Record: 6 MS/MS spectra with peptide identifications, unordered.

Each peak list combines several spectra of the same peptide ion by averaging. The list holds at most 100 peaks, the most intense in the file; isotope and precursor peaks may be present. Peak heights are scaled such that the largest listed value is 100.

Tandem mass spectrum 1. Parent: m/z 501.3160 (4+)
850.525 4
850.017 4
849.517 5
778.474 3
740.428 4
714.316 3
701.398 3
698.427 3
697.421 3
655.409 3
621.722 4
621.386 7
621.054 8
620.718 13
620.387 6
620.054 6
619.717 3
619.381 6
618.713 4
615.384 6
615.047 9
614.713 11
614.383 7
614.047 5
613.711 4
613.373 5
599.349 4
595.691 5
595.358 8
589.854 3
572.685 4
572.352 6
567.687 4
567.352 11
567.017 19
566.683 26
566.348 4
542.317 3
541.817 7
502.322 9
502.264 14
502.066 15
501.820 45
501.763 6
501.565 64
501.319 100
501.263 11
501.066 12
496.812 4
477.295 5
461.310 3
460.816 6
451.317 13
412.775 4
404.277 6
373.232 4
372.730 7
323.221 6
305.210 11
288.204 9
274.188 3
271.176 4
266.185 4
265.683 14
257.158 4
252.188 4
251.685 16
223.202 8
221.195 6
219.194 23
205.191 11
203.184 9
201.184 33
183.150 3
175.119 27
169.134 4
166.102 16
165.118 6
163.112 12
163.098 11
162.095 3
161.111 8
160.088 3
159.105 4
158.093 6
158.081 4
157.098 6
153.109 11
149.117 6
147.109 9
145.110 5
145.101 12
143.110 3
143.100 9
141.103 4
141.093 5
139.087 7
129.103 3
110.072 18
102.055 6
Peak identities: 175.12 -> y1, 288.20 -> y2, 404.28 -> y4^2+, 460.82 -> y5^2+, 589.85 -> y7^2+, 412.78 -> b2^2+, 477.30 -> b3^2+, 541.82 -> b4^2+, 572.35 -> b7^3+, 158.09 -> y1-NH3, 271.18 -> y2-NH3, 849.52 -> b7-NH3^2+, 496.81 -> parent-H2O^4+, 501.32 -> parent^4+, 102.06 -> imm E, 305.21 -> cleaved tag, 461.31 -> y5^2+ isotope, 501.57 -> parent^4+ isotope, 501.82 -> parent^4+ 2nd isotope, 502.07 -> parent^4+ 3rd isotope, 542.32 -> b4^2+ isotope, 572.69 -> b7^3+ isotope, 850.02 -> b7-NH3^2+ isotope, 850.53 -> b7-NH3^2+ 2nd isotope
Rank 1: (itraq8)-SK(itraq8)EELSK(itraq8)IR (prob. 99%)

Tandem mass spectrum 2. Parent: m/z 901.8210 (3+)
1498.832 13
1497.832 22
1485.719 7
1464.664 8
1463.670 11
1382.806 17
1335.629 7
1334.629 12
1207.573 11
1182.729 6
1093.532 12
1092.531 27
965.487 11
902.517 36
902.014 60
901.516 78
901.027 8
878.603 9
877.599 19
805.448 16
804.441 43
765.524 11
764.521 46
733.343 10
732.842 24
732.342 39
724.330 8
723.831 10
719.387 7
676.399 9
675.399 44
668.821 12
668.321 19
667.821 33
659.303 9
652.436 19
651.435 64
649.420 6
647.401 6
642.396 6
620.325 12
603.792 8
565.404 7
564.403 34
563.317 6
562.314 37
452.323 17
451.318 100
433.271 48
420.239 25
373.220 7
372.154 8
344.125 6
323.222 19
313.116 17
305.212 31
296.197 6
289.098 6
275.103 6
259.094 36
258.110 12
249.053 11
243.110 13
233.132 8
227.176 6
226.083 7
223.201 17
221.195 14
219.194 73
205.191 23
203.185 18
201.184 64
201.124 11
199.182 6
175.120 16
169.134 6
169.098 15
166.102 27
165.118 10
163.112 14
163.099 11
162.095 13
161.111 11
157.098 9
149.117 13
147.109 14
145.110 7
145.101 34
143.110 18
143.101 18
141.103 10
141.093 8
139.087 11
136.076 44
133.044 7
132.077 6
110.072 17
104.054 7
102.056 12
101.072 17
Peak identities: 451.32 -> y1, 564.40 -> y2, 651.44 -> y3, 764.52 -> y4, 877.60 -> y5, 433.27 -> b1, 562.31 -> b2, 675.40 -> b3, 804.44 -> b4, 1092.53 -> b6, 1334.63 -> b8, 1463.67 -> b9, 647.40 -> a3, 372.15 -> internal-NQE, 101.07 -> imm Q, 102.06 -> imm E, 133.04 -> imm C(cam), 136.08 -> imm Y, 305.21 -> cleaved tag, 452.32 -> y1 isotope, 563.32 -> b2 isotope, 565.40 -> y2 isotope, 652.44 -> y3 isotope, 676.40 -> b3 isotope, 765.52 -> y4 isotope, 805.45 -> b4 isotope, 878.60 -> y5 isotope, 1093.53 -> b6 isotope, 1335.63 -> b8 isotope, 1464.66 -> b9 isotope
Rank 1: (itraq8)-QEIEC(cam)QNQEYSLLLSIK(itraq8) (prob. 99%)

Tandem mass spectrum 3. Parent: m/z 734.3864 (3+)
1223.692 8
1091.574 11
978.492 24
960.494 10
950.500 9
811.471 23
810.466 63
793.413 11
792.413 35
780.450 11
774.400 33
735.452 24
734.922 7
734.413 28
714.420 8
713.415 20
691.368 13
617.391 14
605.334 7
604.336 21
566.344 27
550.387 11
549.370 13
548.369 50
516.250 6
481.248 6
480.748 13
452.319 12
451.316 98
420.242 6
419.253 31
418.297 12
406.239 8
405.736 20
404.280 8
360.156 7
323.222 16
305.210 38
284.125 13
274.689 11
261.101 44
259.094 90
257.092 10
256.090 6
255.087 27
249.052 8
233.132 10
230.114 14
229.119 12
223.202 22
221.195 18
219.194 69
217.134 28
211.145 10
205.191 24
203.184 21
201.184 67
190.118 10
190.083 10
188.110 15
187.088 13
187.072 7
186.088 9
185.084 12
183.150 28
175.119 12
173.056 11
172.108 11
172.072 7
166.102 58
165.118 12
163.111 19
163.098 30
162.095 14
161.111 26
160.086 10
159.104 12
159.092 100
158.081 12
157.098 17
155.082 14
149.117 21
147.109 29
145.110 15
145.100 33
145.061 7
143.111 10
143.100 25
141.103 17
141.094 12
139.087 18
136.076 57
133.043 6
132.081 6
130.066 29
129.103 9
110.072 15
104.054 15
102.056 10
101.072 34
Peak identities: 451.32 -> y1, 566.34 -> y2, 713.42 -> y3, 810.47 -> y4, 405.74 -> y4^2+, 419.25 -> b1, 604.34 -> b3, 691.37 -> b4, 792.41 -> b5, 978.49 -> b6, 1091.57 -> b7, 774.40 -> b5-H2O, 960.49 -> b6-H2O, 950.50 -> a6, 360.16 -> internal-PFD, 516.25 -> internal-TWLN(deam), 101.07 -> imm Q, 159.09 -> imm W, 305.21 -> cleaved tag, 406.24 -> y4^2+ isotope, 452.32 -> y1 isotope, 605.33 -> b3 isotope, 714.42 -> y3 isotope, 793.41 -> b5 isotope, 811.47 -> y4 isotope
Rank 1: (itraq8)-NANSTWLN(deam)GQPFDK(itraq8) (prob. 99%)

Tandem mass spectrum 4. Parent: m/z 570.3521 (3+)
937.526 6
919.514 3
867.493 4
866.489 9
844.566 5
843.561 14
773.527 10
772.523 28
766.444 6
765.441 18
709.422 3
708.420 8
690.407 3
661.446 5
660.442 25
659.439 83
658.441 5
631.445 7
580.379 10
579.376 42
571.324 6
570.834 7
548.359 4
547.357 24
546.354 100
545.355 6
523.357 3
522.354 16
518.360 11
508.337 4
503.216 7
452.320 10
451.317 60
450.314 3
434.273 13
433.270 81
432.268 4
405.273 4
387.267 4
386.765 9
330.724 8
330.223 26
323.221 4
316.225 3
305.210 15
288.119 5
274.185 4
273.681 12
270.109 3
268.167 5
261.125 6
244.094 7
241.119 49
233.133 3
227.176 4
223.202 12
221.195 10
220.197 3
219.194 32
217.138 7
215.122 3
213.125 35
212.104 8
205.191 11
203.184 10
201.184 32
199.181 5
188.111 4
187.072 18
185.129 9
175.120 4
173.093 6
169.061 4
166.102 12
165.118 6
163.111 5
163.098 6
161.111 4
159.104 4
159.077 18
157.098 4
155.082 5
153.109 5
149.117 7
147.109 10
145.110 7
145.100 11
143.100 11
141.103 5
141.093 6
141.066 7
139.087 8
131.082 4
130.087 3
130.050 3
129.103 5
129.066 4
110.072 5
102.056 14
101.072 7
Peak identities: 451.32 -> y1, 522.35 -> y2, 579.38 -> y3, 708.42 -> y4, 765.44 -> y5, 866.49 -> y6, 937.53 -> y7, 433.27 -> b1, 546.35 -> b2, 659.44 -> b3, 772.52 -> b4, 843.56 -> b5, 690.41 -> y4-H2O, 919.51 -> y7-H2O, 405.27 -> a1, 518.36 -> a2, 631.45 -> a3, 129.07 -> internal-GA, 131.08 -> internal-TG-CO, 141.07 -> internal-TG-H2O, 145.10 -> internal-AT-CO, 155.08 -> internal-AT-H2O, 159.08 -> internal-TG, 169.06 -> internal-GE-H2O, 173.09 -> internal-AT, 185.13 -> internal-IA, 187.07 -> internal-GE, 199.18 -> internal-II-CO, 227.18 -> internal-II, 244.09 -> internal-GEG, 270.11 -> internal-TGE-H2O, 288.12 -> internal-TGE, 101.07 -> imm Q, 102.06 -> imm E, 305.21 -> cleaved tag, 434.27 -> b1 isotope, 452.32 -> y1 isotope, 523.36 -> y2 isotope, 547.36 -> b2 isotope, 548.36 -> b2 2nd isotope, 580.38 -> y3 isotope, 660.44 -> b3 isotope, 661.45 -> b3 2nd isotope, 709.42 -> y4 isotope, 766.44 -> y5 isotope, 773.53 -> b4 isotope, 844.57 -> b5 isotope, 867.49 -> y6 isotope
Rank 1: (itraq8)-QIIIATGEGAK(itraq8) (prob. 99%)

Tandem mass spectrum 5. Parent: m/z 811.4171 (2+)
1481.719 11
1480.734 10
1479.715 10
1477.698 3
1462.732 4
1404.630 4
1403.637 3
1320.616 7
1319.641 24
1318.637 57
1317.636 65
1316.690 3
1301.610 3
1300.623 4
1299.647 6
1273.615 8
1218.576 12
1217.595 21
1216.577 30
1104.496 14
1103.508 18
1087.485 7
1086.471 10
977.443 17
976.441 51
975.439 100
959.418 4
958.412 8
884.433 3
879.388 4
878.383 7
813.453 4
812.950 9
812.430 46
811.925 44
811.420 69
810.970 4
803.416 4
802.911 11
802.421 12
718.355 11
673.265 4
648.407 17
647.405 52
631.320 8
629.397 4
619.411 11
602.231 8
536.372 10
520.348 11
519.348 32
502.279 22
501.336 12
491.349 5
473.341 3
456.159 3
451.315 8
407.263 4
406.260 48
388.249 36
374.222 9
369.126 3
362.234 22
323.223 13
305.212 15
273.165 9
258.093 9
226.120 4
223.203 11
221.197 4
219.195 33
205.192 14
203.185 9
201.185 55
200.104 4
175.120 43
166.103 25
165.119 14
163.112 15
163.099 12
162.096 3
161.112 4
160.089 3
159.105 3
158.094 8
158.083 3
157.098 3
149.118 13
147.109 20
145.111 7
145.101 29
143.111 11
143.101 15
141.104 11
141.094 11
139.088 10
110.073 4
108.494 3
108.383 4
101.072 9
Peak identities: 175.12 -> y1, 374.22 -> y3, 502.28 -> y4, 631.32 -> y5, 718.36 -> y6, 878.38 -> y7, 975.44 -> y8, 1103.51 -> y9, 1216.58 -> y10, 406.26 -> b1, 519.35 -> b2, 647.41 -> b3, 158.09 -> y1-NH3, 958.41 -> y8-NH3, 1086.47 -> y9-NH3, 501.34 -> b2-H2O, 629.40 -> b3-H2O, 491.35 -> a2, 619.41 -> a3, 802.42 -> parent-H2O^2+, 802.91 -> parent-NH3^2+, 811.42 -> parent^2+, 602.23 -> internal-PC(cam)SEQ, 673.27 -> internal-PC(cam)SEQA, 101.07 -> imm Q, 305.21 -> cleaved tag, 407.26 -> b1 isotope, 520.35 -> b2 isotope, 648.41 -> b3 isotope, 803.42 -> parent-NH3^2+ isotope, 811.93 -> parent^2+ isotope, 812.43 -> parent^2+ 2nd isotope, 879.39 -> y7 isotope, 959.42 -> y8-NH3 isotope, 976.44 -> y8 isotope, 977.44 -> y8 2nd isotope, 1087.49 -> y9-NH3 isotope, 1104.50 -> y9 isotope, 1217.60 -> y10 isotope
Rank 1: (itraq8)-TLQPC(cam)SEQAQR (prob. 99%)

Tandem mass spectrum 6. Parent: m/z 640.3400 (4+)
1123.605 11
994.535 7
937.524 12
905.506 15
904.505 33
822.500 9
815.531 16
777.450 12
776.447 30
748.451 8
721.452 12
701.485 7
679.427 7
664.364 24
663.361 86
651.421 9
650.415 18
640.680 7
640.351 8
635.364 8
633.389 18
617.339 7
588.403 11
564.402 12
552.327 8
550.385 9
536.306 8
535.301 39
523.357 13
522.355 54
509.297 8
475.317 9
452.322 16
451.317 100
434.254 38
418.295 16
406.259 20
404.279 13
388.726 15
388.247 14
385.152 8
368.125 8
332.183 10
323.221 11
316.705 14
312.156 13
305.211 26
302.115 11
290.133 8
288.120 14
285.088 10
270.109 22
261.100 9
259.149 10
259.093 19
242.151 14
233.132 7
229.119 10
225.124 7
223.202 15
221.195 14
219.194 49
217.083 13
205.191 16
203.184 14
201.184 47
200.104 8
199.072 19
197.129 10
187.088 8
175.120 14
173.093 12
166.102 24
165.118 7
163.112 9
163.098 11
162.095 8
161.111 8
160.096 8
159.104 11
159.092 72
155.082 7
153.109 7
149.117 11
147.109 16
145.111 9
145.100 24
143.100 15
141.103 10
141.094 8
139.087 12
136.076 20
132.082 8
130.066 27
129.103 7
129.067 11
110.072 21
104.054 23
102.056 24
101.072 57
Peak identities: 451.32 -> y1, 522.36 -> y2, 650.42 -> y3, 721.45 -> y4, 822.50 -> y5, 937.52 -> y6, 1123.61 -> y7, 406.26 -> b1, 535.30 -> b2, 663.36 -> b3, 776.45 -> b4, 904.51 -> b5, 633.39 -> y3-NH3, 635.36 -> a3, 748.45 -> a4, 270.11 -> internal-DTA-H2O, 288.12 -> internal-DTA, 101.07 -> imm Q, 102.06 -> imm E, 104.05 -> imm M, 159.09 -> imm W, 305.21 -> cleaved tag, 160.10 -> imm W isotope, 452.32 -> y1 isotope, 523.36 -> y2 isotope, 536.31 -> b2 isotope, 651.42 -> y3 isotope, 664.36 -> b3 isotope, 777.45 -> b4 isotope, 905.51 -> b5 isotope
Rank 1: (itraq8)-TEQLQLDTAMWDTAQAK(itraq8) (prob. 99%)

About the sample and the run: organism=Escherichia coli. Fragmentation | HCD.